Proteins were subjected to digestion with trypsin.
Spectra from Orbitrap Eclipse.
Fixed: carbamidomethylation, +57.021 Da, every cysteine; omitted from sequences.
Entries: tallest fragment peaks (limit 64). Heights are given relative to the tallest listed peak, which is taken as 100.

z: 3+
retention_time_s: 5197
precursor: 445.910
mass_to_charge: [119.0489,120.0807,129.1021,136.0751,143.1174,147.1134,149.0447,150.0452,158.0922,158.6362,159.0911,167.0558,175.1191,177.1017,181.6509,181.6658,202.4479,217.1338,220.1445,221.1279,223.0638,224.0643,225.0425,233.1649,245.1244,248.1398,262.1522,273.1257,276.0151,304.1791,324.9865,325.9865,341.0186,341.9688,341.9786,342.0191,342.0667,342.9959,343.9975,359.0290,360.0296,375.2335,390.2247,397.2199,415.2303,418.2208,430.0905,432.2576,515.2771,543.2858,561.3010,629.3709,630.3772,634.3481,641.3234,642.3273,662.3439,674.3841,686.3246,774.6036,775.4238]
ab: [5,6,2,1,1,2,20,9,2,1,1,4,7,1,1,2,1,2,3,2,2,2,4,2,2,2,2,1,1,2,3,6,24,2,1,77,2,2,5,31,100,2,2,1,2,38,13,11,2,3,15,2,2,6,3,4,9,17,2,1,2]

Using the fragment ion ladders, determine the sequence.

The precursor ion at m/z 445.910 carries charge 3+, so its neutral mass is 1334.708 Da.

y series, C-terminal residue first, counted from water plus a proton (19.018):
y1 175.1191: +156.1013 = R
y2 262.1522: +87.0331 = S
y3 375.2335: +113.0813 = L/I
y4 432.2576: +57.0241 = G
y5 561.3010: +129.0434 = E
y6 674.3841: +113.0831 = L/I
Step from the last y ion to MH+: 661.33 = a stretch of undetermined residues

b ladder (N-terminus first), start = proton (1.007):
b2 304.1791: +303.1718 = a gap, perhaps F + R
b3 418.2208: +114.0417 = N
b4 515.2771: +97.0563 = P
b5 662.3439: +147.0668 = F
b6 775.4238: +113.0799 = L/I

From these steps alone: (303.1718 Da)NPFLEGLSR. Leu and Ile weigh the same, so both are written L.

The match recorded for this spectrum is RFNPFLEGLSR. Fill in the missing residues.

The gap of 303.1718 is RF, calculated 303.170.
Peptide mass: 1334.710 Da (calculated).

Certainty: very high, 99%
What each peak is:
- 175.1191: y1 +R
- 262.1522: y2 +S
- 375.2335: y3 +L
- 432.2576: y4 +G
- 561.3010: y5 +E
- 674.3841: y6 +L
- 304.1791: b2 +RF
- 418.2208: b3 +N
- 515.2771: b4 +P
- 662.3439: b5 +F
- 775.4238: b6 +L
- 158.0922: y1-NH3
- 245.1244: y2-NH3
- 415.2303: y4-NH3
- 543.2858: y5-H2O
- 390.2247: a3
- 634.3481: a5
- 120.0807: immonium F